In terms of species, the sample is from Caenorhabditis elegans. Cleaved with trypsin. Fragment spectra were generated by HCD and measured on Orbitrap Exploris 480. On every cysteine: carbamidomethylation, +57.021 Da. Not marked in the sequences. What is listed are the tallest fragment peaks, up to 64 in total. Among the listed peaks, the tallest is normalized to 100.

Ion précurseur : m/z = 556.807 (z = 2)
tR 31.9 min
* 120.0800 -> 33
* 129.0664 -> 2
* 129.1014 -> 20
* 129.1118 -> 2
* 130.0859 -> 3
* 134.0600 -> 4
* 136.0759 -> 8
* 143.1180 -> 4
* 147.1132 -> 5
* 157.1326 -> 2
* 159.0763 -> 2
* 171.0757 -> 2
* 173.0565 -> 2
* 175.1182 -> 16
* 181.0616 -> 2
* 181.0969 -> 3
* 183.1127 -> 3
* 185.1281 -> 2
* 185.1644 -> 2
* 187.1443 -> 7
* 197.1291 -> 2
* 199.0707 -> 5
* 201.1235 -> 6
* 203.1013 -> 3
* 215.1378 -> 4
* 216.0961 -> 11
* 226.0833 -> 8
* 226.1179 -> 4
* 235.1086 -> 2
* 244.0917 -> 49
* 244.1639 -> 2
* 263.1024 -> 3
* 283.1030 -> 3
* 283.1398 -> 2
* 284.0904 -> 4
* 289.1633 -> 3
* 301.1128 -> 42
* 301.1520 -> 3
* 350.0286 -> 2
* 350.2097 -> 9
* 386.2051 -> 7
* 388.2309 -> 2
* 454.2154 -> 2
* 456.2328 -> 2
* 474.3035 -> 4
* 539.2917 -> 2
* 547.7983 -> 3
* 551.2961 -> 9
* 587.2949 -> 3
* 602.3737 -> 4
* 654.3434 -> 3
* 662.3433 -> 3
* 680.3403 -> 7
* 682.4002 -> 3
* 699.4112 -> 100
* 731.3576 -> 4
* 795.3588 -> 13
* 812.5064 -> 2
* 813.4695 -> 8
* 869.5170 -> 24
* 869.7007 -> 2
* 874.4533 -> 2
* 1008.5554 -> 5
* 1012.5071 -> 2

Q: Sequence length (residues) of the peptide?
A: 10 amino acid residues.

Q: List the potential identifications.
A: NEGIPQSVLR, 99%

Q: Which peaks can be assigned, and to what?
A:
* 129.11 = immonium R
* 175.12 = y1
* 216.10 = a2
* 226.08 = b2-H2O
* 226.12 = int PQ
* 244.09 = b2
* 283.10 = b3-H2O
* 301.11 = b3
* 350.21 = y6^2
* 474.30 = y4
* 547.80 = precursor-H2O^2
* 699.41 = y6
* 869.52 = y8

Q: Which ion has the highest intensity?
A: m/z 699.4112 = y6; the last 6 residues (PQSVLR), charge 1+.

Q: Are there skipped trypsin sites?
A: It has none.

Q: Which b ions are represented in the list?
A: b2 and b3.